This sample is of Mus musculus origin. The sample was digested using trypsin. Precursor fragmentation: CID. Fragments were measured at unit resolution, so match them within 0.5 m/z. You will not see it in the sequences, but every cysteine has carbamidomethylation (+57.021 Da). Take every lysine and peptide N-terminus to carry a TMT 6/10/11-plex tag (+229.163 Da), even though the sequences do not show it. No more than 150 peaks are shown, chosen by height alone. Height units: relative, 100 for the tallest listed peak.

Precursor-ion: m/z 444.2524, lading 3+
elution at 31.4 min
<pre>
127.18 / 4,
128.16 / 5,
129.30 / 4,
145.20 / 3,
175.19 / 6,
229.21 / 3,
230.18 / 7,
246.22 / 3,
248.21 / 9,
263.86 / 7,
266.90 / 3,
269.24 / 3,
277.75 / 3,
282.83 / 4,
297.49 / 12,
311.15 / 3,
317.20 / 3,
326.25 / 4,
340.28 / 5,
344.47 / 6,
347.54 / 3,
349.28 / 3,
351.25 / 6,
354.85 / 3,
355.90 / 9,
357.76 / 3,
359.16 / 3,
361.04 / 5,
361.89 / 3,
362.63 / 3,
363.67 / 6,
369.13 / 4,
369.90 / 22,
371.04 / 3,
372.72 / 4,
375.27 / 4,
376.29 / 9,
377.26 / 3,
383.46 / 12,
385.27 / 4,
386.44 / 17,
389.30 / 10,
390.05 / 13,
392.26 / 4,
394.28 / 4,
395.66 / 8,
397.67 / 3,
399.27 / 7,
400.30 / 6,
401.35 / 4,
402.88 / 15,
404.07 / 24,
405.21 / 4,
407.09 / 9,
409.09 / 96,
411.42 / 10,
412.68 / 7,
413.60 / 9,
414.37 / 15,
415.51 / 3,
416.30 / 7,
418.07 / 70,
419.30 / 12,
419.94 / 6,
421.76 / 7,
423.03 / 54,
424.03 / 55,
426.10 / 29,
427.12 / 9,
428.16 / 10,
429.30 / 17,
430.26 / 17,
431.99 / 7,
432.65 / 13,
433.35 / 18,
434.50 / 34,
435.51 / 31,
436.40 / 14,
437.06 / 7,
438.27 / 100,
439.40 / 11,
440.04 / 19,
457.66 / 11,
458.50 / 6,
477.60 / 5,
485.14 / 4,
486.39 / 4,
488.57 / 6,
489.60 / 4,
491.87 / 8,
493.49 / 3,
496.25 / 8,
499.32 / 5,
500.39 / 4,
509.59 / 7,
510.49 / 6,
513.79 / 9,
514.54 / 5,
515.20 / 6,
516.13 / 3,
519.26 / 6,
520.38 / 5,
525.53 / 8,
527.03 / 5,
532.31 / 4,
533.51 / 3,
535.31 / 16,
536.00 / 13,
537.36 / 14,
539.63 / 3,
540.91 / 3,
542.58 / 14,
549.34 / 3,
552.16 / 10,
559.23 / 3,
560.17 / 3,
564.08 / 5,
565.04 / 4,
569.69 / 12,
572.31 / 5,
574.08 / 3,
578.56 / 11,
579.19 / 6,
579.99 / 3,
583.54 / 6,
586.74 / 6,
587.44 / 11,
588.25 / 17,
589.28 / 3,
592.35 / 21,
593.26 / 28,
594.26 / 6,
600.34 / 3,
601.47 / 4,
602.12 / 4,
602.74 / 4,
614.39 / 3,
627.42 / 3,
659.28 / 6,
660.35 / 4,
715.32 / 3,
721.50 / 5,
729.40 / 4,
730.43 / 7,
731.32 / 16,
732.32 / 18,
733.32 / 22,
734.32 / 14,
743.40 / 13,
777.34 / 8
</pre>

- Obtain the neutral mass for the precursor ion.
  Taking the proton mass 1.00728 off the m/z and then multiplying by 3 gives 1329.735 Da.

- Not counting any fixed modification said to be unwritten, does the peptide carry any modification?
  None to report.

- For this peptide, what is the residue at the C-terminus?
  Arginine, R.

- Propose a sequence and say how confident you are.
  RPAPSPFSSR
Probability correct: 98%

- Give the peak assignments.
  297.49 y5²⁺, 349.28 y3, 369.90 b5²⁺, 389.30 y7²⁺, 418.07 b6²⁺, 438.27 precursor-H2O³⁺, 496.25 y4, 535.31 b8²⁺, 537.36 b3-NH3, 593.26 y5, 594.26 y5 13C, 777.34 y7

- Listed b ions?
  b5, b6 and b8.

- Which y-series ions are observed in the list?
  y3, y4, y5 and y7.

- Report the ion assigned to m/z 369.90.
  The peak at m/z 369.90 is assigned to b5²⁺, which represents the first 5 residues (RPAPS), charge 2+.